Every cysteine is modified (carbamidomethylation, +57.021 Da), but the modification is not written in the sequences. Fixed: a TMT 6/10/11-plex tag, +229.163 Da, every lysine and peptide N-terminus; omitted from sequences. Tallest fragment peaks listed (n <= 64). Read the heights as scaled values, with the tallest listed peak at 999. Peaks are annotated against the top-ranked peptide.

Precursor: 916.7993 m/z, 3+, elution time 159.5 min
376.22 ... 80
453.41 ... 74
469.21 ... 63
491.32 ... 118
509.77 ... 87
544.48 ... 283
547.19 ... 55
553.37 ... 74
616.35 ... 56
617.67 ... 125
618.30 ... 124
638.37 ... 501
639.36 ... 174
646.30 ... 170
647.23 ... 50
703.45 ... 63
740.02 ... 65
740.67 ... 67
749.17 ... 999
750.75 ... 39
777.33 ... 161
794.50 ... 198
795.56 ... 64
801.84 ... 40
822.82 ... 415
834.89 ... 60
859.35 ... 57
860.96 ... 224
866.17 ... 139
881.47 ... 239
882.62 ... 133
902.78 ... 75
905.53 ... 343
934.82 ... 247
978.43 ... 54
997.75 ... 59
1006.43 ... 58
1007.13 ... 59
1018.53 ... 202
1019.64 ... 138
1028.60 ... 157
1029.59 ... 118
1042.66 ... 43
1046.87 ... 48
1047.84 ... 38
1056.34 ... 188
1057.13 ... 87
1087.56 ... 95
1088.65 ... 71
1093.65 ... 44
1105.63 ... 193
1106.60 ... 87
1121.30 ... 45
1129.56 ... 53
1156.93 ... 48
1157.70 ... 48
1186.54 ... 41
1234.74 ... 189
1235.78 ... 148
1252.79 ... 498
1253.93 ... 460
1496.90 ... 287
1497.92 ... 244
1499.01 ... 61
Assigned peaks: 376.22 is y1, 491.32 is y2, 509.77 is b7++, 547.19 is b3, 638.37 is y3, 639.36 is y3 isotope, 646.30 is b4, 647.23 is b4 isotope, 740.02 is y11-H2O++, 749.17 is y11++, 777.33 is b5, 794.50 is y5, 795.56 is y5 isotope, 822.82 is y12++, 860.96 is b13++, 866.17 is y13++, 881.47 is y6, 882.62 is y6 isotope, 905.53 is b6, 934.82 is b14++, 997.75 is b16-H2O++, 1006.43 is b16++, 1018.53 is b7, 1019.64 is b7 isotope, 1028.60 is y7, 1029.59 is y7 isotope, 1056.34 is b17++, 1087.56 is b8-H2O, 1105.63 is b8, 1106.60 is b8 isotope, 1129.56 is b18++, 1234.74 is b9-H2O, 1235.78 is b9-H2O isotope, 1252.79 is b9, 1253.93 is b9 isotope, 1496.90 is y11, 1497.92 is y11 isotope
Sequence: AMDVMQLSFPDQQFSGVFDK 0.99
Modifications: only the fixed ones; Formula: C118[13C]8H192N26[15N]2O36S2; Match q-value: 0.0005; Taxon: Paratrimastix pyriformis; Measured neutral mass: 2747.376 Da; Stretches of unproven order: A1-D3, P10-Q13

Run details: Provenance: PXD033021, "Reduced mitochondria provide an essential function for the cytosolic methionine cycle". The analysed material came from Paratrimastix pyriformis. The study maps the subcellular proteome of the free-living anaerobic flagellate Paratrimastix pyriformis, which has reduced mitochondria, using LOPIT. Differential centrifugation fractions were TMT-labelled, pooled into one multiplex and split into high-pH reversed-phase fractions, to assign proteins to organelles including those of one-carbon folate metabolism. Conditions of this sample: material: cells; tmt channels: differential centrifugation subcellular fractions (LOPIT). The protein sample was treated with trypsin for digestion. Data were collected with CID fragmentation on Orbitrap Fusion. MS2 resolution: low (0.5 m/z tolerance).